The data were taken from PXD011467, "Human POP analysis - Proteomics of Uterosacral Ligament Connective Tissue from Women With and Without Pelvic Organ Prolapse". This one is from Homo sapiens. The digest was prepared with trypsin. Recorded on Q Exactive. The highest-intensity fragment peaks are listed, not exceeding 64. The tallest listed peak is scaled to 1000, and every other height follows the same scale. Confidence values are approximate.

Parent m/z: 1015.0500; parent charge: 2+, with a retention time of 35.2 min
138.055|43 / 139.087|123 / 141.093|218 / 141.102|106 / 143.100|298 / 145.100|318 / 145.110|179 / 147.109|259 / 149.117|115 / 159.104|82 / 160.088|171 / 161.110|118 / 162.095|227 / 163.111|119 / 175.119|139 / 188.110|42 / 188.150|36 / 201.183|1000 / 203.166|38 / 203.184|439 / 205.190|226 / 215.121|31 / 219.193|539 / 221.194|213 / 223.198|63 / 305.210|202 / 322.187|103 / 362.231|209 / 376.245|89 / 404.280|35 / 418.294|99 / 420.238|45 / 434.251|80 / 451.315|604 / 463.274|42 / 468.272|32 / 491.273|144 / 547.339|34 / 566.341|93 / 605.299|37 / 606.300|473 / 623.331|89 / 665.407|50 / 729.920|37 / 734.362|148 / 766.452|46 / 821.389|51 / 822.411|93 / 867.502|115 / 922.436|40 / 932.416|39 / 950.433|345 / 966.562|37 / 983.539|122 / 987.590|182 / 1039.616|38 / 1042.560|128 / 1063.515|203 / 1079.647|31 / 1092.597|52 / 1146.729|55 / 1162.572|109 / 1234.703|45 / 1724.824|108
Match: [iTRAQ8plex]-GEDQSELVTTVDK[iTRAQ8plex]
Estimated probability: 99%
Modifications: an iTRAQ 8-plex tag on the N-terminus and an iTRAQ 8-plex tag on K13
Matched intensity: 31%
Neutral mass: 2028.085 Da
Residues the ladder does not order: none
Matched peaks:
138.055|43 (n/a) / 139.087|123 (n/a) / 141.093|218 (n/a) / 141.102|106 (n/a) / 143.100|298 (n/a) / 145.100|318 (n/a) / 145.110|179 (n/a) / 147.109|259 (n/a) / 149.117|115 (n/a) / 159.104|82 (n/a) / 160.088|171 (n/a) / 161.110|118 (n/a) / 162.095|227 (n/a) / 163.111|119 (n/a) / 175.119|139 (n/a) / 188.110|42 (n/a) / 188.150|36 (n/a) / 201.183|1000 (n/a) / 203.166|38 (n/a) / 203.184|439 (n/a) / 205.190|226 (n/a) / 215.121|31 (n/a) / 219.193|539 (n/a) / 221.194|213 (n/a) / 223.198|63 (n/a) / 305.210|202 (cleaved tag) / 322.187|103 (n/a) / 362.231|209 (b1) / 376.245|89 (n/a) / 404.280|35 (n/a) / 418.294|99 (n/a) / 420.238|45 (n/a) / 434.251|80 (n/a) / 451.315|604 (y1) / 463.274|42 (a2) / 468.272|32 (n/a) / 491.273|144 (b2) / 547.339|34 (n/a) / 566.341|93 (y2) / 605.299|37 (n/a) / 606.300|473 (b3) / 623.331|89 (n/a) / 665.407|50 (y3) / 729.920|37 (n/a) / 734.362|148 (b4) / 766.452|46 (y4) / 821.389|51 (b5) / 822.411|93 (n/a) / 867.502|115 (y5) / 922.436|40 (a6) / 932.416|39 (b6-H2O) / 950.433|345 (b6) / 966.562|37 (y6) / 983.539|122 (n/a) / 987.590|182 (n/a) / 1039.616|38 (n/a) / 1042.560|128 (n/a) / 1063.515|203 (b7) / 1079.647|31 (y7) / 1092.597|52 (n/a) / 1146.729|55 (n/a) / 1162.572|109 (b8) / 1234.703|45 (n/a) / 1724.824|108 (n/a)